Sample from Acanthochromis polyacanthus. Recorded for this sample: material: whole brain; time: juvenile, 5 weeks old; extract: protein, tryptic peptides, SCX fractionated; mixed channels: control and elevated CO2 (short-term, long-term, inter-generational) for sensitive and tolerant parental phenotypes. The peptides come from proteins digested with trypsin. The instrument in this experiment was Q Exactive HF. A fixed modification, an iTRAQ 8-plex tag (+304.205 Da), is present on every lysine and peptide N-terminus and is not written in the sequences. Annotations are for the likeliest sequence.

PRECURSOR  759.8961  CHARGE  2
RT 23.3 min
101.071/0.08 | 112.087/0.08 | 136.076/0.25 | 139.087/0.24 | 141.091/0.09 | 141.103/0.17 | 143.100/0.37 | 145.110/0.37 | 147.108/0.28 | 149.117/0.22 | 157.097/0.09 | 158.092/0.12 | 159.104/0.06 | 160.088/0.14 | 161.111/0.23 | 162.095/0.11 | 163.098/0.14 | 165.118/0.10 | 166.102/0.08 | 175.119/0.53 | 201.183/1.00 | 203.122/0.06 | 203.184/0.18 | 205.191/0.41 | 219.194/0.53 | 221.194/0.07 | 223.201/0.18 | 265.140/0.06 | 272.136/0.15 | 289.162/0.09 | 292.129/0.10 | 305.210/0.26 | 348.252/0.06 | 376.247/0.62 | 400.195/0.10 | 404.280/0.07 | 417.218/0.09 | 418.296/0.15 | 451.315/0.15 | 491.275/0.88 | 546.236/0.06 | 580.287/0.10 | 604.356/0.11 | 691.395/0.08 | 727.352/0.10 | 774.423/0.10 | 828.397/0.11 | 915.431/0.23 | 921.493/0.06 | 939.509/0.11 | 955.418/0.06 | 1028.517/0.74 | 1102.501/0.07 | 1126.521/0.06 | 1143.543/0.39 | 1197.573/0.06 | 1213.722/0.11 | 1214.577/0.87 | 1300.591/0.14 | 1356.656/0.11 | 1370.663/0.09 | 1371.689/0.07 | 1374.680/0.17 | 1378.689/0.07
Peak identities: 101.071 immonium Q | 112.087 immonium R-NH3 | 136.076 immonium Y | 158.092 y1-NH3+ | 175.119 y1+ | 272.136 y2-NH3+ | 289.162 y2+ | 305.210 tag ion | 348.252 a1+ | 376.247 b1+ | 400.195 y3-NH3+ | 417.218 y3+ | 491.275 b2+ | 580.287 y4+ | 604.356 b3+ | 691.395 b4+ | 727.352 y5+ | 774.423 b5-H2O+ | 828.397 y6+ | 915.431 y7+ | 921.493 b6-H2O+ | 939.509 b6+ | 1028.517 y8+ | 1126.521 y9-NH3+ | 1143.543 y9+
Best match: ADLSTFYQNR 99%
Chemical formula: C60[13C]7H103N18[15N]O21
Cleavages seen: 9 of 9
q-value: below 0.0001
Source protein: Mitochondrial import receptor subunit TOM70 (A0A3Q1EBJ6)
Protein positions: 120-129
Taxon: Acanthochromis polyacanthus
Neutral mass: 1517.778 Da